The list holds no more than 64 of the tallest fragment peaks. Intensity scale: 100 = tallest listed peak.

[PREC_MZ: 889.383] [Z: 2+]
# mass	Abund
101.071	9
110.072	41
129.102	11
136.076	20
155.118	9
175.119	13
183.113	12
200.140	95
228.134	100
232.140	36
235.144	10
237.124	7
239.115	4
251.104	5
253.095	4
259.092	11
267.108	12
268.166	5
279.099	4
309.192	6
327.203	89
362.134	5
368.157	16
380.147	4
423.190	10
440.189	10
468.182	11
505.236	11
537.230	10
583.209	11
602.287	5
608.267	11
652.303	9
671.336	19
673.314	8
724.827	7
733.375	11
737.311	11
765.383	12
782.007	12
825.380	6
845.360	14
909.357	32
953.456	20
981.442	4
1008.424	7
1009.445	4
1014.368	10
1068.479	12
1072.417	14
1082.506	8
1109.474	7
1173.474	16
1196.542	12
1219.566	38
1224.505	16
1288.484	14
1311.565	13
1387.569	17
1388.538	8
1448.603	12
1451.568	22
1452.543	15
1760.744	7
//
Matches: {"NLVYDTYGDEANM[Oxidation]EK": "99%"}
Mods: oxidation on M13
Formula: C75H112N18O30S
Explained intensity: 53%
Bonds covered: 10 of 14
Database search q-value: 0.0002
Precursor neutral mass: 1776.751 Da
Explained peaks:
- y1-H2O, 129.102
- Y immonium, 136.076
- a2, 200.140
- b2, 228.134
- int YD-CO, 251.104
- int YD, 279.099
- b3-H2O, 309.192
- b3, 327.203
- int YDT-H2O, 362.134
- int YDT, 380.147
- y3, 423.190
- y4, 537.230
- y5, 608.267
- y6-CH4SO, 673.314
- y6, 737.311
- y8-CH4SO, 845.360
- y8, 909.357
- y9-CH4SO, 1008.424
- y9, 1072.417
- y10-CH4SO, 1109.474
- y10, 1173.474
- b11-NH3, 1224.505
- y11, 1288.484
- y12-CH4SO, 1387.569
- y12, 1451.568

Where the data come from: The sample under study is from Trypanosoma brucei. Digestion: trypsin. Spectrometer: Q Exactive. The peak lists were processed by MaxQuant, which moves fragments of known charge to their 1+ m/z.